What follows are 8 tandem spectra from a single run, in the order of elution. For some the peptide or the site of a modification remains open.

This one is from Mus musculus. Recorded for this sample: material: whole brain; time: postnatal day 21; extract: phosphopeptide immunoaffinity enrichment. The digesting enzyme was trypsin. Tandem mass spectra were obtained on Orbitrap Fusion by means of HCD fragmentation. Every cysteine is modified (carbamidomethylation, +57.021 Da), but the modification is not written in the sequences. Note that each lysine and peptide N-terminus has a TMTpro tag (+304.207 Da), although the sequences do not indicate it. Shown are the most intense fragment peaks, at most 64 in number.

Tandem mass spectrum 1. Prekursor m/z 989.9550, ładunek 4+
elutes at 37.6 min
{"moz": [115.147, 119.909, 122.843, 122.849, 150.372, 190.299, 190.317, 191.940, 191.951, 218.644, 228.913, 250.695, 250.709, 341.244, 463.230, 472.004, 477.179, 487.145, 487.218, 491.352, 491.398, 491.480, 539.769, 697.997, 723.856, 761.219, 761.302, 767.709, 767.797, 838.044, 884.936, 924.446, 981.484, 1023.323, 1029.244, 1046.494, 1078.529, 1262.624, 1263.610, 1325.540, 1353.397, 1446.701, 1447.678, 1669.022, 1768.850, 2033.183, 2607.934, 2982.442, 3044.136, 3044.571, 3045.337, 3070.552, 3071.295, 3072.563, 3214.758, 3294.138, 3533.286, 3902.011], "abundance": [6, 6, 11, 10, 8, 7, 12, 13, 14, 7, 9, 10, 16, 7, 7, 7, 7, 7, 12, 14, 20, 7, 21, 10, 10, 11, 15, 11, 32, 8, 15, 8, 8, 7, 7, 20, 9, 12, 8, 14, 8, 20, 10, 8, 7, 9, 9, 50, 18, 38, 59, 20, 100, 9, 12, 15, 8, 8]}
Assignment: RDSDM(+15.99)AS(+79.97)HIQQPGGHGNPGPAPSPSPGPGPGPGASER
Est. probability: 50%
Runners-up: RDS(+79.97)DM(+15.99)ASHIQQPGGHGNPGPAPSPSPGPGPGPGASER - 10%; anything else - 40%
Measured neutral mass: 3955.791 Da
Ions assigned (first sequence):
m/z 924.45: y10
m/z 981.48: y11
m/z 1078.53: y12
m/z 539.77: y12^2
m/z 1262.62: y14
m/z 1446.70: y16
m/z 723.86: y16^2
m/z 1768.85: y20
m/z 884.94: y20^2
m/z 463.23: b5^2
m/z 1263.61: y28-H2O^2

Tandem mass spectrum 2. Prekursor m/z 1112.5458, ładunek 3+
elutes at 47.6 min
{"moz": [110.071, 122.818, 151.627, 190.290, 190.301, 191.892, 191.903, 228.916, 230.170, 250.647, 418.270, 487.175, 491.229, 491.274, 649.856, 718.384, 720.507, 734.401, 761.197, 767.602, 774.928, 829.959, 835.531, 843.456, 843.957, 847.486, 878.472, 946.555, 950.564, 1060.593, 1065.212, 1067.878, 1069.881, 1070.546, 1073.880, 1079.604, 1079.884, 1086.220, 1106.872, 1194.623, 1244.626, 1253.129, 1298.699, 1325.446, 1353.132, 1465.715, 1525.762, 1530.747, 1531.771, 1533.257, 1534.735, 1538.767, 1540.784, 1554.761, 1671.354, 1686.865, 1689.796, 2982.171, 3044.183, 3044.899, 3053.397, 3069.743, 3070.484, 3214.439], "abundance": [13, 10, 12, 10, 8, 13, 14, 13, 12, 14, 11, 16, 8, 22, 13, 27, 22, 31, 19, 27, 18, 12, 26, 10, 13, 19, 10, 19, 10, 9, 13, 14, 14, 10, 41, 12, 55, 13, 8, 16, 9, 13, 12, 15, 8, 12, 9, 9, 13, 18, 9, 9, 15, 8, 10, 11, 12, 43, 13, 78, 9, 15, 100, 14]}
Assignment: NTVDLVNTHHLHSS(+79.97)SDDEDDRLK
Est. probability: 45%
Runners-up: NTVDLVNTHHLHSSS(+79.97)DDEDDRLK - 45%; NTVDLVNTHHLHS(+79.97)SSDDEDDRLK - 5%
Measured neutral mass: 3334.616 Da
Ions assigned (first sequence):
m/z 720.51: y3
m/z 835.53: y4
m/z 418.27: y4^2
m/z 950.56: y5
m/z 1079.60: y6
m/z 1194.62: y7
m/z 734.40: b4
m/z 847.49: b5
m/z 946.56: b6
m/z 1060.59: b7
m/z 1298.70: b9
m/z 649.86: b9^2
m/z 718.38: b10^2
m/z 774.93: b11^2
m/z 843.46: b12^2
m/z 1465.72: y10-H3PO4
m/z 1689.80: y12-H3PO4
m/z 1079.88: p-H3PO4^3
m/z 1106.87: p-NH3^3
m/z 110.07: imm. H
m/z 843.96: b12^2 iso1

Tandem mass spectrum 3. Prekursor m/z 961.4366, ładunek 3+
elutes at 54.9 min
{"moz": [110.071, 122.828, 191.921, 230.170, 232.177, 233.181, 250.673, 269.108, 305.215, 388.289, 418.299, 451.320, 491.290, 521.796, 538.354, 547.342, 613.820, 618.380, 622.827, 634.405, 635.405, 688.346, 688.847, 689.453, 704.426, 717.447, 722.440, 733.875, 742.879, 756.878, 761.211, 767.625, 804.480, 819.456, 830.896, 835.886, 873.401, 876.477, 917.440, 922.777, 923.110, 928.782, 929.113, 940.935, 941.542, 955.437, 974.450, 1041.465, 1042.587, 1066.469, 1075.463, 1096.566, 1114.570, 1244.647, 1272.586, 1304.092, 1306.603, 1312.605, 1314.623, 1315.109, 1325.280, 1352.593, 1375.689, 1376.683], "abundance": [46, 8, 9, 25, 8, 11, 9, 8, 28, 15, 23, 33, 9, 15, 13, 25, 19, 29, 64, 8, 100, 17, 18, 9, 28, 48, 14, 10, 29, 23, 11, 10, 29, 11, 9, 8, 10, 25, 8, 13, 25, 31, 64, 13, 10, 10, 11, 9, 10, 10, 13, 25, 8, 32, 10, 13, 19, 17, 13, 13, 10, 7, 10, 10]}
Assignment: LEAVSHTSDM(+15.99)HCGYGDS(+79.97)PSK
Est. probability: 95%
Runners-up: none
Bonds covered: 14 of 19; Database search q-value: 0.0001; Measured neutral mass: 2881.288 Da
Ions assigned:
m/z 451.32: y1
m/z 538.35: y2
m/z 635.41: y3
m/z 917.44: y5
m/z 974.45: y6
m/z 418.30: b1
m/z 547.34: b2
m/z 618.38: b3
m/z 717.45: b4
m/z 804.48: b5
m/z 941.54: b6
m/z 1042.59: b7
m/z 521.80: b7^2
m/z 1244.65: b9
m/z 622.83: b9^2
m/z 873.40: b13^2
m/z 704.43: y4-H3PO4
m/z 819.46: y5-H3PO4
m/z 876.48: y6-H3PO4
m/z 1096.57: y8-H3PO4
m/z 613.82: b9-H2O^2
m/z 835.89: b12-H2O^2
m/z 1075.46: b17-H3PO4^2
m/z 689.45: a4
m/z 928.78: p-H3PO4^3
m/z 955.44: p-H2O^3
m/z 110.07: imm. H
m/z 305.22: cleaved tag
m/z 929.11: p-H3PO4^3 iso1

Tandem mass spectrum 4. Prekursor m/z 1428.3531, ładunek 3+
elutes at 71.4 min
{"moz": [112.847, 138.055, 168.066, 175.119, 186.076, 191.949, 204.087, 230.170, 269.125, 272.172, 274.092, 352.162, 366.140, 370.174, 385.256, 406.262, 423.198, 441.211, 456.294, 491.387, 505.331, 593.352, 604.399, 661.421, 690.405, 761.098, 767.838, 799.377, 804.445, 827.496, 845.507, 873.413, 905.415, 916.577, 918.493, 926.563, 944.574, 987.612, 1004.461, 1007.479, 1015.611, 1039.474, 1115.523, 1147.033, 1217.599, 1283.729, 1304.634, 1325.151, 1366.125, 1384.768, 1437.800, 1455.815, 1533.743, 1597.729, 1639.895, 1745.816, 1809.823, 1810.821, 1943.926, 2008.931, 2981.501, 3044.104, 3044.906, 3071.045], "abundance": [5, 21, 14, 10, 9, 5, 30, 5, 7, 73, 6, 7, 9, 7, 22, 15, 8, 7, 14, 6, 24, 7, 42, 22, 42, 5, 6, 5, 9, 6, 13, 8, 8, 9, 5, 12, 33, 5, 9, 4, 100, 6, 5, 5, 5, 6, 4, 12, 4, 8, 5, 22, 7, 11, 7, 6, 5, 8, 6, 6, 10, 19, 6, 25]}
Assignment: TVVGPSVAPGNTAPSPSS(+79.97)PTSPTPDGTASSEM(+15.99)NNPHAIPR
Est. probability: 70%
Runners-up: TVVGPSVAPGNTAPSPS(+79.97)SPTSPTPDGTASSEM(+15.99)NNPHAIPR - 15%; TVVGPSVAPGNTAPSPSSPTS(+79.97)PTPDGTASSEM(+15.99)NNPHAIPR - 5%; TVVGPSVAPGNTAPS(+79.97)PSSPTSPTPDGTASSEM(+15.99)NNPHAIPR - 5%
Measured neutral mass: 4282.037 Da
Ions assigned (first sequence):
m/z 175.12: y1
m/z 272.17: y2
m/z 385.26: y3
m/z 456.29: y4
m/z 593.35: y5
m/z 690.41: y6
m/z 804.45: y7
m/z 918.49: y8
m/z 1597.73: y15
m/z 799.38: y15^2
m/z 1809.82: y17
m/z 905.42: y17^2
m/z 1004.46: y19^2
m/z 1147.03: y22^2
m/z 406.26: b1
m/z 505.33: b2
m/z 604.40: b3
m/z 661.42: b4
m/z 845.51: b6
m/z 944.57: b7
m/z 1015.61: b8
m/z 1283.73: b11
m/z 1384.77: b12
m/z 1455.82: b13
m/z 1639.90: b15
m/z 1217.60: y11-CH4SO
m/z 1304.63: y12-CH4SO
m/z 1533.74: y15-CH4SO
m/z 1745.82: y17-CH4SO
m/z 873.41: y17-CH4SO^2
m/z 1943.93: y19-CH4SO
m/z 1039.47: y20-NH3^2
m/z 827.50: b6-H2O
m/z 926.56: b7-H2O
m/z 1437.80: b13-H2O
m/z 916.58: a7
m/z 987.61: a8
m/z 269.13: int PGN
m/z 370.17: int PGNT
m/z 441.21: int PGNTA
m/z 1810.82: y17 iso1

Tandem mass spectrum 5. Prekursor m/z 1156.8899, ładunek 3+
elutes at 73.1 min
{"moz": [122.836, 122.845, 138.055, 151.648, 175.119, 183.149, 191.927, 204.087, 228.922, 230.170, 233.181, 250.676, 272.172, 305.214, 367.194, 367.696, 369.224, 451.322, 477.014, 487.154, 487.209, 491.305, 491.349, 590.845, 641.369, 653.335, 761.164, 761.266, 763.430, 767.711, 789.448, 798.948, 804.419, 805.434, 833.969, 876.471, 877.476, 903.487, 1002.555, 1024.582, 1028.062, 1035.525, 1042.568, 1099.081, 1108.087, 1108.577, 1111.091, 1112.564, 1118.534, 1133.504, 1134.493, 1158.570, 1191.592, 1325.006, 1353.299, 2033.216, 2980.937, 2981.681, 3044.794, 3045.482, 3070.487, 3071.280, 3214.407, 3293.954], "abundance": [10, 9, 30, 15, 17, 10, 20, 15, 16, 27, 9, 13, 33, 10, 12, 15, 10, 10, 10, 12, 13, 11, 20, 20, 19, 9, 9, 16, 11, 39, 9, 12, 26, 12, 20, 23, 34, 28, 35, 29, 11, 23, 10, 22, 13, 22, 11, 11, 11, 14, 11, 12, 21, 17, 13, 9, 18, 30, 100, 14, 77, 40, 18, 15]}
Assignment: KQAEDTISNASSQLSS(+79.97)PPTSPQSS(+79.97)PR
Est. probability: 50%
Runners-up: KQAEDTISNASSQLSS(+79.97)PPTSPQS(+79.97)SPR - 15%; KQAEDTISNASSQLSS(+79.97)PPTS(+79.97)PQSSPR - 15%; KQAEDTISNASSQLS(+79.97)SPPTSPQSS(+79.97)PR - 5%; anything else - 15%
Measured neutral mass: 3467.648 Da
Ions assigned (first sequence):
m/z 175.12: y1
m/z 272.17: y2
m/z 1133.50: y10
m/z 590.85: b5^2
m/z 641.37: b6^2
m/z 833.97: b10^2
m/z 877.48: b11^2
m/z 653.34: y6-H3PO4
m/z 1035.53: y10-H3PO4
m/z 789.45: b9-H2O^2
m/z 305.21: cleaved tag

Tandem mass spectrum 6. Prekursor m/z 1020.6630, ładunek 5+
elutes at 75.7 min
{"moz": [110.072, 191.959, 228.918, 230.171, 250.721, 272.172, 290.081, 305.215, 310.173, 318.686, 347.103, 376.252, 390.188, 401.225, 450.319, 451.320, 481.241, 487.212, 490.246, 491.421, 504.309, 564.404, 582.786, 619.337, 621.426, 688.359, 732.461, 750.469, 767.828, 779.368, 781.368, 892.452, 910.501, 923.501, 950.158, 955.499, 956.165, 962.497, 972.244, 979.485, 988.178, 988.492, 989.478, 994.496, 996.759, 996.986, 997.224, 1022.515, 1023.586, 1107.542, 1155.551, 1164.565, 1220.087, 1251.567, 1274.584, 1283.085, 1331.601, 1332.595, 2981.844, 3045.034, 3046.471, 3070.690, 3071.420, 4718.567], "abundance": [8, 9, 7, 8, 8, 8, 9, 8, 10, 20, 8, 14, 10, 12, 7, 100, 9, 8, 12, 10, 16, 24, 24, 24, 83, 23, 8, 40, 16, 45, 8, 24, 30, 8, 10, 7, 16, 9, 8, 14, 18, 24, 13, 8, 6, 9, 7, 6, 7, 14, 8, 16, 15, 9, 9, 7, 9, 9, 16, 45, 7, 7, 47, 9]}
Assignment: AQDCISQGPSPTPTHGYAHQPPLM(+15.99)HS(+79.97)ESMEEDCLCEGLK
Est. probability: 25%
Runners-up: AQDCISQGPSPTPTHGYAHQPPLMHS(+79.97)ESM(+15.99)EEDCLCEGLK - 25%; AQDCISQGPSPTPTHGYAHQPPLM(+15.99)HSES(+79.97)MEEDCLCEGLK - 25%; AQDCISQGPS(+79.97)PTPTHGYAHQPPLM(+15.99)HSESMEEDCLCEGLK - 10%; anything else - 15%
Measured neutral mass: 5098.279 Da
Ions assigned (first sequence):
m/z 451.32: y1
m/z 564.40: y2
m/z 621.43: y3
m/z 750.47: y4
m/z 910.50: y5
m/z 1023.59: y6
m/z 376.25: b1
m/z 504.31: b2
m/z 619.34: b3
m/z 779.37: b4
m/z 892.45: b5
m/z 979.49: b6
m/z 1107.54: b7
m/z 1164.57: b8
m/z 1155.55: b19^2
m/z 732.46: y4-H2O
m/z 290.08: int CE
m/z 347.10: int CEG
m/z 110.07: imm. H
m/z 305.22: cleaved tag

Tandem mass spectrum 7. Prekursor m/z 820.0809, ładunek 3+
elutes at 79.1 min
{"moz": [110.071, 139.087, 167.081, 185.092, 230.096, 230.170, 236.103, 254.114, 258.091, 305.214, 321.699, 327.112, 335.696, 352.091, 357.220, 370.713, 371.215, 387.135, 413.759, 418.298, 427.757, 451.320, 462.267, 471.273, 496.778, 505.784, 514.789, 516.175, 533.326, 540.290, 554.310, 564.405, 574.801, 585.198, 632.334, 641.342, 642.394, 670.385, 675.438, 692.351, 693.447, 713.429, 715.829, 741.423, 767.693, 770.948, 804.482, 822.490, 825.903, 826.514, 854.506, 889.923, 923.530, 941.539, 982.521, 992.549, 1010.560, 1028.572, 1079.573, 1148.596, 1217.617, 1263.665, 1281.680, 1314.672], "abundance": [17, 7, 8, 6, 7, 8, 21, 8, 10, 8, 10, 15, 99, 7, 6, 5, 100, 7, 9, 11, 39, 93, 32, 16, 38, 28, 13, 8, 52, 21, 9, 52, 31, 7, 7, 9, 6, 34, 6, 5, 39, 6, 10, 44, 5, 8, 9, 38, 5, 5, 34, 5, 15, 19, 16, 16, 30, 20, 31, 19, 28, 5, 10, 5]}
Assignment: LDHALSSPSS(+79.97)PCEEIK
Est. probability: 95%
Runners-up: none
Bonds covered: 13 of 15; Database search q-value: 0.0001; Measured neutral mass: 2457.221 Da
Ions assigned:
m/z 451.32: y1
m/z 564.41: y2
m/z 693.45: y3
m/z 822.49: y4
m/z 982.52: y5
m/z 1079.57: y6
m/z 540.29: y6^2
m/z 715.83: y9^2
m/z 418.30: b1
m/z 533.33: b2
m/z 670.39: b3
m/z 335.70: b3^2
m/z 741.42: b4
m/z 371.22: b4^2
m/z 854.51: b5
m/z 427.76: b5^2
m/z 941.54: b6
m/z 471.27: b6^2
m/z 1028.57: b7
m/z 514.79: b7^2
m/z 675.44: y3-H2O
m/z 804.48: y4-H2O
m/z 1148.60: y7-H3PO4
m/z 574.80: y7-H3PO4^2
m/z 923.53: b6-H2O
m/z 462.27: b6-H2O^2
m/z 1010.56: b7-H2O
m/z 505.78: b7-H2O^2
m/z 554.31: b8-H2O^2
m/z 1281.68: b10-H3PO4
m/z 641.34: b10-H3PO4^2
m/z 642.39: a3
m/z 713.43: a4
m/z 826.51: a5
m/z 167.08: int SP-H2O
m/z 185.09: int SP
m/z 230.10: int PC-CO
m/z 258.09: int PC
m/z 352.09: int PSS(+79.97)
m/z 387.14: int PCE
m/z 516.18: int PCEE
m/z 110.07: imm. H
m/z 305.21: cleaved tag

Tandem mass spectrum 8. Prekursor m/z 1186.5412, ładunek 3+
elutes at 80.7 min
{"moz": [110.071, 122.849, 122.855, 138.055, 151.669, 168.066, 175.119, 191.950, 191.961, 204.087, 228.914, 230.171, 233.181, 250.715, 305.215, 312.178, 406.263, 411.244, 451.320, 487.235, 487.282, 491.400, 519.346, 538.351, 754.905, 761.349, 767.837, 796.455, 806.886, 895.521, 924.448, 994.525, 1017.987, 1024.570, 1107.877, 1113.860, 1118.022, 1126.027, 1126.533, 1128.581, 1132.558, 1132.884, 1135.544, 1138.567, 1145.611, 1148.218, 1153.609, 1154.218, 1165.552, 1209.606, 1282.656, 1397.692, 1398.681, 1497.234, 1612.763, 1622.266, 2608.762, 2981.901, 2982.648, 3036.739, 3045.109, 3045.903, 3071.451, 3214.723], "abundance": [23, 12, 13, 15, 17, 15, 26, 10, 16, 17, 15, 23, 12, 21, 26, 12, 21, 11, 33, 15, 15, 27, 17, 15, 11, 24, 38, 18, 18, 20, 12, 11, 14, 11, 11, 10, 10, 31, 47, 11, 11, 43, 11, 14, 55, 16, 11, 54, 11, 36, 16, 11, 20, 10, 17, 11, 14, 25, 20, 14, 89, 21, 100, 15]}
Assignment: TLYNVEEEDNTPSTHFS(+79.97)PPSSPSM(+15.99)VVHR
Est. probability: 95%
Runners-up: none
Bonds covered: 14 of 27; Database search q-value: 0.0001; Measured neutral mass: 3556.602 Da
Ions assigned:
m/z 175.12: y1
m/z 312.18: y2
m/z 411.24: y3
m/z 1209.61: y11
m/z 406.26: b1
m/z 519.35: b2
m/z 796.46: b4
m/z 895.52: b5
m/z 1024.57: b6
m/z 1153.61: b7
m/z 1282.66: b8
m/z 1397.69: b9
m/z 1612.76: b11
m/z 1017.99: b15^2
m/z 1145.61: y11-CH4SO
m/z 924.45: y17-H3PO4^2
m/z 1126.03: b17-H3PO4^2
m/z 110.07: imm. H
m/z 305.22: cleaved tag
m/z 1126.53: b17-H3PO4^2 iso1